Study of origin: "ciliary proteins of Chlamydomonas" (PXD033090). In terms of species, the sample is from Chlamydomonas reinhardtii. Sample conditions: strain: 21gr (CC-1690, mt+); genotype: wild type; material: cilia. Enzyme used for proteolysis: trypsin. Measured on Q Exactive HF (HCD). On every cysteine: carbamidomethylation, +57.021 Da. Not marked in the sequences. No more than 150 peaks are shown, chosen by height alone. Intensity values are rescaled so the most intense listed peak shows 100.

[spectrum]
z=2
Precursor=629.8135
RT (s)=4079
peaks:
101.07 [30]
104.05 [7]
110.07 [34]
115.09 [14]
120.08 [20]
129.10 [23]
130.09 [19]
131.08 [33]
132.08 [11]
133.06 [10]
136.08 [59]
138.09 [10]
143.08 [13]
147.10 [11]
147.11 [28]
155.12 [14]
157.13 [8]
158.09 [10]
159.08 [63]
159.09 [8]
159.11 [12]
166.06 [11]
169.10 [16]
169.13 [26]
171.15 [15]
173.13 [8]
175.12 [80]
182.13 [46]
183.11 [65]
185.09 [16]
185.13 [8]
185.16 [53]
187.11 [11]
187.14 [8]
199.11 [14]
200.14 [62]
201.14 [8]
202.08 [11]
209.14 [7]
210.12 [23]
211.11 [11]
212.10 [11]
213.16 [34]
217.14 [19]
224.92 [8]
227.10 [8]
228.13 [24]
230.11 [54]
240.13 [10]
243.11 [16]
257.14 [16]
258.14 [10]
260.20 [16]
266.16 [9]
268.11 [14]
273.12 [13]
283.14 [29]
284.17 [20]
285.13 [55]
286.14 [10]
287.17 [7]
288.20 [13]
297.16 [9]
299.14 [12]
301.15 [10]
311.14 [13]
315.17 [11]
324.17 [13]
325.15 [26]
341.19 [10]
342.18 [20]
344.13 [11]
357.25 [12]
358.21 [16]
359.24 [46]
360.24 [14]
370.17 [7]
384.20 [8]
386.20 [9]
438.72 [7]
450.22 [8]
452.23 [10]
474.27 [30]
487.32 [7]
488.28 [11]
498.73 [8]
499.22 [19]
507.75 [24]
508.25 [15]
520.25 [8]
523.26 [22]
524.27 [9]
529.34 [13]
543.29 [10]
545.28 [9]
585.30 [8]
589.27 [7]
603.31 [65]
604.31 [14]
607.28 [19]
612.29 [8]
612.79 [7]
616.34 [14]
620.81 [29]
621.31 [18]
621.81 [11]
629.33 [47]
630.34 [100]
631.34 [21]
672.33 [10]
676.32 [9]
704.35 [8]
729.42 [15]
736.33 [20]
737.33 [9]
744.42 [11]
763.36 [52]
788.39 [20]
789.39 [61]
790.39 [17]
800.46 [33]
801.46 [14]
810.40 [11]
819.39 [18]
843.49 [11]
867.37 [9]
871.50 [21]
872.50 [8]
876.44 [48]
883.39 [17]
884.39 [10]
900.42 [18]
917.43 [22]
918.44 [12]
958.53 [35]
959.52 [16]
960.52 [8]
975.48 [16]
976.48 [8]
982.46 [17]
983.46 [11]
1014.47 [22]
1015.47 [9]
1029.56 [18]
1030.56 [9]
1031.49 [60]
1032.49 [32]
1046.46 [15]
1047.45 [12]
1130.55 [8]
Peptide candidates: {"QVNQWEDALR": 0.99}
Calculated monoisotopic mass: 1257.6102 Da | Species: Chlamydomonas reinhardtii | Precursor neutral mass: 1257.612 Da | Stretches of unproven order: none
Labelled peaks: 101.07 -> a1+ | 158.09 -> y1-NH3+ | 159.09 -> imm. W | 175.12 -> y1+ | 200.14 -> a2+ | 201.14 -> a2+ isotope | 210.12 -> b2-H2O+ | 211.11 -> b2-NH3+ | 228.13 -> b2+ | 288.20 -> y2+ | 324.17 -> b3-H2O+ | 325.15 -> b3-NH3+ | 342.18 -> b3+ | 359.24 -> y3+ | 360.24 -> y3+ isotope | 450.22 -> y7-H2O++ | 452.23 -> b4-H2O+ | 474.27 -> y4+ | 585.30 -> y5-H2O+ | 603.31 -> y5+ | 620.81 -> precursor-H2O++ | 621.31 -> precursor-H2O++ isotope | 621.81 -> precursor-H2O++ 2nd isotope | 789.39 -> y6+ | 790.39 -> y6+ isotope | 900.42 -> y7-NH3+ | 1031.49 -> y8+ | 1032.49 -> y8+ isotope | 1130.55 -> y9+